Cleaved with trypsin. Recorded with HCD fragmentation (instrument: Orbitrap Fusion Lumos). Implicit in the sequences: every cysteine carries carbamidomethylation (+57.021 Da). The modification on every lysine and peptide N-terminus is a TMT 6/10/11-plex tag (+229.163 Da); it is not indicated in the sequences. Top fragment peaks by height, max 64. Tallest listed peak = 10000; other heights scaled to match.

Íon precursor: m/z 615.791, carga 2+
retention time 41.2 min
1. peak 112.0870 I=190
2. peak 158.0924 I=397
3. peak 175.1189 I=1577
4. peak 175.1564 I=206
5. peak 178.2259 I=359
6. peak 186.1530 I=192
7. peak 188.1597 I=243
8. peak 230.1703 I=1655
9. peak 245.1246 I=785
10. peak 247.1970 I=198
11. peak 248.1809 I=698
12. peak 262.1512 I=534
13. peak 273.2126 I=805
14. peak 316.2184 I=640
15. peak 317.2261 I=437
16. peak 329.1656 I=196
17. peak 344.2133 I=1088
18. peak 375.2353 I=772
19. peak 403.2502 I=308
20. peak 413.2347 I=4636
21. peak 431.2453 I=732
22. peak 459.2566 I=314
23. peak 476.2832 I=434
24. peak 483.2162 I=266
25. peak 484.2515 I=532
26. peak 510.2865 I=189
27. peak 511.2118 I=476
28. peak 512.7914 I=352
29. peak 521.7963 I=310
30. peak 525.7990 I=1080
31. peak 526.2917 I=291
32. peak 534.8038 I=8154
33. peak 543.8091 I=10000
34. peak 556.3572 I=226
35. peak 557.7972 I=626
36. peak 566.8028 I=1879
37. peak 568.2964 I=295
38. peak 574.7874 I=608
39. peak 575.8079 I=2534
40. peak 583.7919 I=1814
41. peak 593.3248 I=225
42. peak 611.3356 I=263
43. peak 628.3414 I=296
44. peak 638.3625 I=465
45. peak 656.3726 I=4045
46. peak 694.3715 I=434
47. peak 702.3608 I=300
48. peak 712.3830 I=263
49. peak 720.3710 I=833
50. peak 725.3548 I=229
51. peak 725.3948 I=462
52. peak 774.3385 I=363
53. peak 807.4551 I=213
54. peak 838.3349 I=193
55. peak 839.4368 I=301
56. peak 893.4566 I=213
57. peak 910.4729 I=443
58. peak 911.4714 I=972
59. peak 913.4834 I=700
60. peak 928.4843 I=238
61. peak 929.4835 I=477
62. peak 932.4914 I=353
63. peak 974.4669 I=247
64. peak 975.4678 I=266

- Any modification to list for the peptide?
  Yep: phosphorylation on S2 and oxidation on M4.

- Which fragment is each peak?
  175.1189 (y1) | 262.1512 (y2) | 375.2353 (y3) | 476.2832 (y4) | 720.3710 (y6) | 344.2133 (b1) | 511.2118 (b2) | 158.0924 (y1-NH3) | 245.1246 (y2-NH3) | 459.2566 (y4-NH3) | 656.3726 (y6-CH4SO) | 702.3608 (y6-H2O) | 413.2347 (b2-H3PO4) | 510.2865 (b3-H3PO4) | 838.3349 (b5-H2O) | 316.2184 (a1) | 483.2162 (a2) | 566.8028 (p-H3PO4^2+) | 583.7919 (p-CH4SO^2+) | 112.0870 (imm R-NH3) | 230.1703 (cleaved tag)

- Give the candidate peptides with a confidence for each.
  NS[+79.9663]PM[+15.9949]TISR, probability 0.99

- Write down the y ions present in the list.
  y1, y2, y3, y4 and y6.

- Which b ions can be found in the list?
  b1 and b2.

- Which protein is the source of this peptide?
  Telomeric repeat-binding factor 2 (Terf2, O35144), residues 398 to 405.